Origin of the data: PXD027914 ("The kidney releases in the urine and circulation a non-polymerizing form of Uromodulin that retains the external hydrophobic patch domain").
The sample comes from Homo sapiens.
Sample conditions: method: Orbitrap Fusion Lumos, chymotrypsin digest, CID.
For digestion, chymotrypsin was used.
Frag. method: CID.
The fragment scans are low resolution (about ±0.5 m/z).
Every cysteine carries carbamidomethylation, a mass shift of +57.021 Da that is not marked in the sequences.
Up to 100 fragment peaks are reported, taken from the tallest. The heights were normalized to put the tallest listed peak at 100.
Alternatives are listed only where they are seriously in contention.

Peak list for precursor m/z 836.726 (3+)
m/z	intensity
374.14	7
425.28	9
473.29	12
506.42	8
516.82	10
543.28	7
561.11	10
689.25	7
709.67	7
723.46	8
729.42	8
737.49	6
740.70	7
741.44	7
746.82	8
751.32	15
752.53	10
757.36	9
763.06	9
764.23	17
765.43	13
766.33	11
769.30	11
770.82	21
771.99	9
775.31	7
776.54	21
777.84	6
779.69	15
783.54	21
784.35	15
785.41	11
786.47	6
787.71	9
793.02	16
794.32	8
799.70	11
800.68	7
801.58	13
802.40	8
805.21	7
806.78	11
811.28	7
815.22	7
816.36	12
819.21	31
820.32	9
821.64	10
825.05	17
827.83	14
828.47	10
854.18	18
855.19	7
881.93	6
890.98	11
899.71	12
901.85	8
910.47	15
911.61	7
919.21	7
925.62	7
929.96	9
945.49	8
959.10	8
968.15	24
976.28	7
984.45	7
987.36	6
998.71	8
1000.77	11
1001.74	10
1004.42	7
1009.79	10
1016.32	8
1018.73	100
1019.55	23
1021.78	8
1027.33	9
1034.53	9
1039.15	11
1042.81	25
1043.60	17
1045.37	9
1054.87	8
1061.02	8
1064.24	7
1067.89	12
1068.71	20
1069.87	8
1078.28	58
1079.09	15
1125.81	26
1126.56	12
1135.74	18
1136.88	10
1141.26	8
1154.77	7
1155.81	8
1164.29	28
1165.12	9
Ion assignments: 374.14 = b4 | 425.28 = y4 | 473.29 = b5 | 689.25 = b7 | 764.23 = y7 | 854.18 = y15++ | 910.47 = y16++ | 968.15 = y17++ | 987.36 = b10-NH3 | 1004.42 = b10 | 1018.73 = y18++ | 1042.81 = b19++ | 1078.28 = b20++ | 1125.81 = y20++ | 1135.74 = b21++ | 1164.29 = b22++
First choice: SGNDVTDISDDRFPKPPEIAN(+0.98)GY (confidence 75%); else other (confidence 25%)